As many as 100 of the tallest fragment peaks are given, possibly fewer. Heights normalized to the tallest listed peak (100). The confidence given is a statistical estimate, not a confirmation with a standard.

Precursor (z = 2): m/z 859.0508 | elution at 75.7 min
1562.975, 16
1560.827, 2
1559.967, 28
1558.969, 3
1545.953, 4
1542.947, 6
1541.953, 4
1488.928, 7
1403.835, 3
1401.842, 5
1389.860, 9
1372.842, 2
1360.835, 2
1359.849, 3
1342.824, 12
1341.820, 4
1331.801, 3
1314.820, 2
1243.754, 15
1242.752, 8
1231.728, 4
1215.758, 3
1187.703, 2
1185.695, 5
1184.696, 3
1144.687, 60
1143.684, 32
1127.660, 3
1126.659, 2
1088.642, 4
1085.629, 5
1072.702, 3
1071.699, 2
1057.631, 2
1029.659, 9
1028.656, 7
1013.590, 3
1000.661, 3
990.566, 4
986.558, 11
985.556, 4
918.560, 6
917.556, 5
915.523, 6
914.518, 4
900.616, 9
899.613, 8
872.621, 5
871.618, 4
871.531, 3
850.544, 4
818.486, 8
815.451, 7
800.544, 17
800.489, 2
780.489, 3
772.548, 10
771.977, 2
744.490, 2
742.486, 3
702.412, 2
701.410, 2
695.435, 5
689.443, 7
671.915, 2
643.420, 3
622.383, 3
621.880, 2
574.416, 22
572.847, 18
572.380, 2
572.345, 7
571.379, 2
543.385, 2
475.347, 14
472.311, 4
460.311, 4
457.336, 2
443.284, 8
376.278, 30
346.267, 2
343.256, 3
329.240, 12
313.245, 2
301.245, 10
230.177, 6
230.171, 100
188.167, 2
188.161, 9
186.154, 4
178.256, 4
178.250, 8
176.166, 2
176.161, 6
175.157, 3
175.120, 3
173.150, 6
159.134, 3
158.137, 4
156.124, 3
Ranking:
* [TMT6plex]-VNK[TMT6plex]VEDVVK[TMT6plex] (prob. 99%)
Formula: C69[13C]12H140N15[15N]3O21
Monoisotopic mass: 1716.0754 Da
Bond coverage: 8 of 8
Protein: 4-hydroxy-3-methylbut-2-enyl diphosphate reductase (ispH, B8G2Q3)
Residues: 593-601
Organism: Desulfitobacterium hafniense
Observed mass: 1716.087 Da
Order taken from the database: none
Peaks accounted for: 376.278: y1 +K[TMT6plex] | 475.347: y2 +V | 574.416: y3 +V | 689.443: y4 +D | 818.486: y5 +E | 917.556: y6 +V | 329.240: b1 +[TMT6plex]-V | 443.284: b2 +N | 800.544: b3 +K[TMT6plex] | 899.613: b4 +V | 1028.656: b5 +E | 1143.684: b6 +D | 572.345: b6^2 | 1242.752: b7 +V | 621.880: b7^2 | 1341.820: b8 +V | 457.336: y2-H2O | 1126.659: b6-NH3 | 301.245: a1 | 772.548: a3 | 871.618: a4 | 1000.661: a5 | 850.544: p-NH3^2 | 571.379: internal NK[TMT6plex]V | 701.410: internal K[TMT6plex]VED | 230.171: whole tag | 622.383: b7^2 13C | 900.616: b4 13C | 1029.659: b5 13C | 1127.660: b6-NH3 13C

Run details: Taxonomy: Desulfitobacterium hafniense DCB-2. Experimental condition: strain: DCB-2; material: cells; extract: OFF-Gel peptide fraction; fraction: 07. The proteins were cleaved with trypsin. Instrument: Orbitrap Fusion Lumos (fragmentation by HCD).